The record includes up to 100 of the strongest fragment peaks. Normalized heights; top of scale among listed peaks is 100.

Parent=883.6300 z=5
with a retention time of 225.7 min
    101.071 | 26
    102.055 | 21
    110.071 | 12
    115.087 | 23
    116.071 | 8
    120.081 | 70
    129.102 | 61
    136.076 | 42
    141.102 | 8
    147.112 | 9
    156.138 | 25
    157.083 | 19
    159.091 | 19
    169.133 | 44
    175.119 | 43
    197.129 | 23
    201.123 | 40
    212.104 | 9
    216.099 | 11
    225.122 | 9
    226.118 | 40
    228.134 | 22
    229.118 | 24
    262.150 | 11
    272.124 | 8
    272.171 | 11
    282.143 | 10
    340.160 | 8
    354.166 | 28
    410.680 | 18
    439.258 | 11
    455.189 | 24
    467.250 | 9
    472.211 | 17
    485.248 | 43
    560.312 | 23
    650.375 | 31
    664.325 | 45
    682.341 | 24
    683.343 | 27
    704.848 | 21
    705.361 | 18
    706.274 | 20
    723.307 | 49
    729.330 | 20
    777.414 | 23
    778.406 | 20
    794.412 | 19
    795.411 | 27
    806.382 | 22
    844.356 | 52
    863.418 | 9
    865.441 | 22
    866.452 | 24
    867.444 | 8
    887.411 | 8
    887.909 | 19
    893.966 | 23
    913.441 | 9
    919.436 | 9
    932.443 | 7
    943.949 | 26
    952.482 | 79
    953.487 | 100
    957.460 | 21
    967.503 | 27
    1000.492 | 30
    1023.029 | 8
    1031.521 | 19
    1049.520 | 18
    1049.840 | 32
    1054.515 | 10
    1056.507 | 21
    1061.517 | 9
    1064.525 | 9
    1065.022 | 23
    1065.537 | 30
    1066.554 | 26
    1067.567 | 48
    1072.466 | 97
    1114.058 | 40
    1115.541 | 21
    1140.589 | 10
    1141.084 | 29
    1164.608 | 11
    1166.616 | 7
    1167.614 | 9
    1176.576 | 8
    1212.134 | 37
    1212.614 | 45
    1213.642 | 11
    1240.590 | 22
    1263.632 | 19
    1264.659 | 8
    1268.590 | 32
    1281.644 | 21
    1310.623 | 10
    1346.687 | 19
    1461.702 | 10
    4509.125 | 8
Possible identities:
* DRAEWADIDPVPQNDGPNPVVQIIYSDKFRDVYDYFR with an M+1 precursor: about even, 45%
* DRAEWADIDPVPQNDGPN(+0.98)PVVQIIYSDKFRDVYDYFR: less likely, 30%
* DRAEWADIDPVPQN(+0.98)DGPNPVVQIIYSDKFRDVYDYFR: less likely, 5%
Protein match: Protein farnesyltransferase/geranylgeranyltransferase type-1 subunit alpha (FNTA, P49354)
Protein positions: 68-104
Taxon: Homo sapiens
Observed mass: 4413.114 Da (M+1 peak)
Annotated peaks (first sequence): 175.119 is y1 | 485.248 is y3 | 704.848 is y10(2+) | 887.411 is y13(2+) | 943.949 is y14(2+) | 1000.492 is y15(2+) | 1064.525 is y16(2+) | 1114.058 is y17(2+) | 1212.134 is y19(2+) | 472.211 is b4 | 729.330 is b6 | 844.356 is b7 | 1072.466 is b9 | 1268.590 is b11 | 1115.541 is y8-18 | 455.189 is b4-17 | 1240.590 is a11 | 340.160 is int PQN | 101.071 is immonium Q | 102.055 is immonium E | 120.081 is immonium F | 136.076 is immonium Y | 159.091 is immonium W | 887.909 is y13(2+) isotope | 1065.022 is y16(2+) isotope

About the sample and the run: The sample was obtained from Homo sapiens. Sample conditions: material: peripheral blood mononuclear cells; treatment: untreated control; extract: cytoplasmic proteins; method: LC-MS/MS, Q Exactive. Proteins were subjected to digestion with trypsin. Peptides were fragmented with HCD.